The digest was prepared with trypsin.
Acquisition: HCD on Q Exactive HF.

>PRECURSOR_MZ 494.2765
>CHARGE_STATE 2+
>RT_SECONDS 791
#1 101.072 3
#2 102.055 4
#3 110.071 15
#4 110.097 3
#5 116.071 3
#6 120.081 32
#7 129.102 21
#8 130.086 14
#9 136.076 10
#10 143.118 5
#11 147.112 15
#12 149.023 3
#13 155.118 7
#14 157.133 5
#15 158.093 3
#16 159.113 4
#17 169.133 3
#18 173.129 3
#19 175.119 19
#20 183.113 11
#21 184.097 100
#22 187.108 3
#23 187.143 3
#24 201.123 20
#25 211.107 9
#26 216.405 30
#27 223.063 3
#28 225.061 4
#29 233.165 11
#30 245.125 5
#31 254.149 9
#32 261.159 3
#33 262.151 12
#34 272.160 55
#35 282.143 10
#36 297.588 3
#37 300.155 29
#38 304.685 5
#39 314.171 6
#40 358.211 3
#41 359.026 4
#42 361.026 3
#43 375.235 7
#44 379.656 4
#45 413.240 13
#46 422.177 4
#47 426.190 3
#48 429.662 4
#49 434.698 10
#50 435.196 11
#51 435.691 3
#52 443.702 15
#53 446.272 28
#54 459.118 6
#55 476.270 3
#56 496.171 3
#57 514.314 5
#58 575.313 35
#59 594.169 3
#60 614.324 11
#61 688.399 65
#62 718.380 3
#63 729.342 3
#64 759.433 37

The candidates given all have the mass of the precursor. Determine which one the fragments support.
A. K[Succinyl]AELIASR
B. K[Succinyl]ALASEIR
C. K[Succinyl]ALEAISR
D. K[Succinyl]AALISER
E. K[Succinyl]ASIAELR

The peptide is K[Succinyl]ALEAISR (C). Matched b and y ions by option: 6 for A, 6 for B, 9 for C, 4 for D and 4 for E.

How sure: 0.99
Peak identities:
- 175.119: y1 +R
- 262.151: y2 +S
- 375.235: y3 +I
- 446.272: y4 +A
- 575.313: y5 +E
- 688.399: y6 +L
- 759.433: y7 +A
- 300.155: b2 +K[Succinyl]A
- 413.240: b3 +L
- 158.093: y1-NH3
- 245.125: y2-NH3
- 358.211: y3-NH3
- 282.143: b2-H2O
- 201.123: a1
- 272.160: a2
- 314.171: int ALE
- 102.055: imm. E